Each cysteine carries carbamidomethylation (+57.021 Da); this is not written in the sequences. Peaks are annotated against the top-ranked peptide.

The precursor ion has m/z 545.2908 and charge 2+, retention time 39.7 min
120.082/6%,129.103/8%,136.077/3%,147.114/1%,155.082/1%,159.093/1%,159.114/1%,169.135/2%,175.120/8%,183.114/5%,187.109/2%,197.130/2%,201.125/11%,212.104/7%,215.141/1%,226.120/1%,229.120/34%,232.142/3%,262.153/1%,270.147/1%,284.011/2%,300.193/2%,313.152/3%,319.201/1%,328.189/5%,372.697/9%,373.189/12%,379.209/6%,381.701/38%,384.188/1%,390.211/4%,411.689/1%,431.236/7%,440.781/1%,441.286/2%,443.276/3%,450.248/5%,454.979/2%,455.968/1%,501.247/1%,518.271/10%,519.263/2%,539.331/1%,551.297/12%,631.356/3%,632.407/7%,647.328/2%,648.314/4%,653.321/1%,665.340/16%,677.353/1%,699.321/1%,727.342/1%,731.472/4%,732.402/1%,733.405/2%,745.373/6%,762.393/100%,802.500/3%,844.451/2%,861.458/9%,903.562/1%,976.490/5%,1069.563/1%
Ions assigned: y1 = 175.120, y2 = 232.142, y3 = 379.209, y4 = 450.248, y5 = 551.297, y6 = 665.340, y7 = 762.393, y7^2 = 381.701, y8 = 861.458, y8^2 = 431.236, y9 = 976.490, b2 = 229.120, b3 = 328.189, y6-H2O = 647.328, y6-NH3 = 648.314, y7-NH3 = 745.373, y7-H2O^2 = 372.697, y7-NH3^2 = 373.189, a2 = 201.125, a3 = 300.193, VP-CO internal = 169.135, VP internal = 197.130, PN internal = 212.104, PNT internal = 313.152, PNTA internal = 384.188, immonium F = 120.082
Candidate: LDVPNTAFGR
How sure: very strong, 99%
Mods: none
Elemental formula: C48H76N14O15
Mass error: +5.1 ppm
Matched intensity: 78%
Precursor neutral mass: 1088.567 Da

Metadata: Derived from Homo sapiens. Tandem mass spectra were obtained by HCD.